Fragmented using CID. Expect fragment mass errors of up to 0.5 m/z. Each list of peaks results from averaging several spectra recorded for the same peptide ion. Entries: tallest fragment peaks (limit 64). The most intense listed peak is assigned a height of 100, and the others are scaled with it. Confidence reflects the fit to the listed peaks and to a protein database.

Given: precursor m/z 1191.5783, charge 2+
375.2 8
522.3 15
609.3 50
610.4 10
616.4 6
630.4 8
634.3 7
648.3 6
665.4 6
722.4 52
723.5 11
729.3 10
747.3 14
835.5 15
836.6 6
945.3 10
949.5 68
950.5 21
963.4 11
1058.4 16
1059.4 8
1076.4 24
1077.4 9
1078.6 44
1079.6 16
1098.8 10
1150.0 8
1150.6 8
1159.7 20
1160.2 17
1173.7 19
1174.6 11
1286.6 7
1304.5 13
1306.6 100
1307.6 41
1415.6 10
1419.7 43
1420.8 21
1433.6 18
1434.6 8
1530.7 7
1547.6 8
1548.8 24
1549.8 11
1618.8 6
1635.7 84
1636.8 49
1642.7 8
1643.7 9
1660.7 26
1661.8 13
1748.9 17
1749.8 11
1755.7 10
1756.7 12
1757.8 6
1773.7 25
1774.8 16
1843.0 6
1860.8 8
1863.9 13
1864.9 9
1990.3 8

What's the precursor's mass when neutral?
2381.142 Da, from (m/z − 1.00728) × 2.

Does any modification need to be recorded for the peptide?
Yes, it bears oxidation on M3.

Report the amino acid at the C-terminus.
R, arginine.

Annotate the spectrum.
y3 (375.2); y4 (522.3); y5 (609.3); y6 (722.4); y7 (835.5); y8 (949.5); y9 (1078.6); y11 (1306.6); y12 (1419.7); y13 (1548.8); y14 (1635.7); y15 (1748.9); y16 (1863.9); y19(2+) (1098.8); b6 (634.3); b7 (747.3); b9 (963.4); b10 (1076.4); b12 (1304.5); b13 (1433.6); b14 (1547.6); b15 (1660.7); b16 (1773.7); b17 (1860.8); y10-H2O (1173.7); y14-NH3 (1618.8); b6-H2O (616.4); b7-H2O (729.3); b9-H2O (945.3); b10-H2O (1058.4); b12-H2O (1286.6); b13-H2O (1415.6); b15-H2O (1642.7); b15-NH3 (1643.7); b17-H2O (1843.0); y5 M+1 (610.4); y6 M+1 (723.5); y7 M+1 (836.6); y8 M+1 (950.5); b10-H2O M+1 (1059.4); b10 M+1 (1077.4); y9 M+1 (1079.6); y11 M+1 (1307.6); y12 M+1 (1420.8); b13 M+1 (1434.6); y13 M+1 (1549.8); y14 M+1 (1636.8); b15 M+1 (1661.8); y15 M+1 (1749.8); b16 M+1 (1774.8); y16 M+1 (1864.9)

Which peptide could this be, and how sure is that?
1. VSM(+15.99)GQDISEIDLENILSFAER: 99%

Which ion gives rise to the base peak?
What appears at m/z 1306.6 is y11, namely the last 11 residues (DLENILSFAER), charge 1+.

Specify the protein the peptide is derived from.
Nucleolar protein 56 (nop56, O94514), residues 253 to 273.

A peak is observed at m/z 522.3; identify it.
The peak at m/z 522.3 comes from y4, that is, the last 4 residues (FAER), charge 1+.

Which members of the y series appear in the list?
y3, y4, y5, y6, y7, y8, y9, y11, y12, y13, y14, y15, y16 and y19.